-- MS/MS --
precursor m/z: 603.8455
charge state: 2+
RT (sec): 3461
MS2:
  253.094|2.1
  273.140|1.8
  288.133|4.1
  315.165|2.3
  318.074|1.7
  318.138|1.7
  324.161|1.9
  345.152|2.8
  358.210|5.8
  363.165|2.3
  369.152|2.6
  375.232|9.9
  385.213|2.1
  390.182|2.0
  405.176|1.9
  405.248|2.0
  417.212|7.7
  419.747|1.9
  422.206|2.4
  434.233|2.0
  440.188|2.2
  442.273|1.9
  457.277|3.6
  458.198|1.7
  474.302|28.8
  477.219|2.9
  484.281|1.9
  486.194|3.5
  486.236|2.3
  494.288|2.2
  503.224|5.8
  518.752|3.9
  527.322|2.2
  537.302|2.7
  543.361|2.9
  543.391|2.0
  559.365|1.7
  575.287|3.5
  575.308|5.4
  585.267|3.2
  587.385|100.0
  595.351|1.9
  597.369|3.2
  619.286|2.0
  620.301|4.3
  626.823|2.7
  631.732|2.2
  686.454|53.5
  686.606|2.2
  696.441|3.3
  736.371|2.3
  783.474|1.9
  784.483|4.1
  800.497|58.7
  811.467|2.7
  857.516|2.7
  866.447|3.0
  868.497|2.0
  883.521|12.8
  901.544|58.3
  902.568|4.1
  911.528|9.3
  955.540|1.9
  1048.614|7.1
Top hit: ASFTNVIVTVR
Estimated confidence: 99%
PTMs: none
Molecular formula: C54H91N15O16
Precursor error: -0.3 ppm
Backbone bonds with an ion: 7 of 10
Observed mass: 1205.676 Da
Interpreted peaks: 375.23 (y3) | 474.30 (y4) | 587.39 (y5) | 686.45 (y6) | 800.50 (y7) | 901.54 (y8) | 1048.61 (y9) | 620.30 (b6) | 358.21 (y3-NH3) | 457.28 (y4-NH3) | 783.47 (y7-NH3) | 442.27 (y8-H2O 2+) | 288.13 (b3-H2O) | 503.22 (b5-H2O) | 315.17 (int(TNV)) | 345.15 (int(FTN-H2O)) | 363.17 (int(FTN))

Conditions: Proteins were cut into peptides with trypsin. Mass spectrometer used: timsTOF Pro.